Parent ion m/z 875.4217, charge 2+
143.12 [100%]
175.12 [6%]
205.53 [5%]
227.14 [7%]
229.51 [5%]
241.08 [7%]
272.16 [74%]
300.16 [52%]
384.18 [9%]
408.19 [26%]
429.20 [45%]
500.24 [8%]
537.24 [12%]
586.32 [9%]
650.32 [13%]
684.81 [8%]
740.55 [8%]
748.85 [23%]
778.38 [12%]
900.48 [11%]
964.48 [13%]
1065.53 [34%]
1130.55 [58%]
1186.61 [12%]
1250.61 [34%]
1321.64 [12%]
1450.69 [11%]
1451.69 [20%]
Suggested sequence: [Carbamidomethyl]-LEEAGGATSVQIEM[Oxidation]NK, more likely than not, 65%; or LE[Carbamidomethyl]EAGGATSVQIEM[Oxidation]NK, less likely, 5%; or another sequence or form, less likely, 30%
Same sequence; the site is what is uncertain.
Measured neutral mass: 1748.829 Da
What each peak is (top candidate): 143.12 = a1 | 272.16 = a2 | 300.16 = b2 | 408.19 = y3 | 429.20 = b3 | 500.24 = b4 | 537.24 = y4 | 586.32 = y5-CH4SO | 650.32 = y5 | 778.38 = y6 | 900.48 = y8-CH4SO | 964.48 = y8 | 1065.53 = y9 | 1186.61 = y12-CH4SO | 1250.61 = y12 | 1321.64 = y13 | 1450.69 = y14

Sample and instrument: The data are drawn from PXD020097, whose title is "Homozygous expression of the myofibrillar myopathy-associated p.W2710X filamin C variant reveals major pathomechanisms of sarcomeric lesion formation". The biological material was derived from Mus musculus. Protease for the digest: trypsin. The spectra were recorded on Q Exactive.